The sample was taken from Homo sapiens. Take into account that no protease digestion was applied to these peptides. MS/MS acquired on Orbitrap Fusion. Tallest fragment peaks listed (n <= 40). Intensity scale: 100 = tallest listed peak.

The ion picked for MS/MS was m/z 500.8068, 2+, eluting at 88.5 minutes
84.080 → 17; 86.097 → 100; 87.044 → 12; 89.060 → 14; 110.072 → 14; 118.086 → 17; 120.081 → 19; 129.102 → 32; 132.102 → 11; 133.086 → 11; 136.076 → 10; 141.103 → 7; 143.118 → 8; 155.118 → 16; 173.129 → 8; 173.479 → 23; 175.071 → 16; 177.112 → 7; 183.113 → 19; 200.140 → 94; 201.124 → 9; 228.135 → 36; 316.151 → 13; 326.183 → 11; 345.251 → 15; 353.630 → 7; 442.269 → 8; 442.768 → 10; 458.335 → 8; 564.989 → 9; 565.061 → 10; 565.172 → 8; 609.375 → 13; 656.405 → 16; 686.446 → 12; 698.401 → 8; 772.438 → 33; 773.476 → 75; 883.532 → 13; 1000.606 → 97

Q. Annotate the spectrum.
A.
| m/z | ion |
|---|---|
| 84.080 | Imm-K-NH3 |
| 86.097 | Imm-L/I |
| 118.086 | y1 |
| 173.129 | int. LS-CO |
| 183.113 | int. LS-H2O |
| 200.140 | a2 |
| 201.124 | int. LS |
| 228.135 | b2 |
| 316.151 | int. LSD |
| 345.251 | y3 |
| 442.269 | b8++ |
| 458.335 | y4 |
| 686.446 | y6 |
| 773.476 | y7 |
| 883.532 | b8 |
| 1000.606 | p |

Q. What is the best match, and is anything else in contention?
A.
1. NLSDLIKVV [99%]

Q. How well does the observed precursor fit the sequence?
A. The computed m/z is 500.8055; the error is therefore +2.6 ppm.

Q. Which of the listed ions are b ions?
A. b2 and b8.

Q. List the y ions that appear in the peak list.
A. y1, y3, y4, y6 and y7.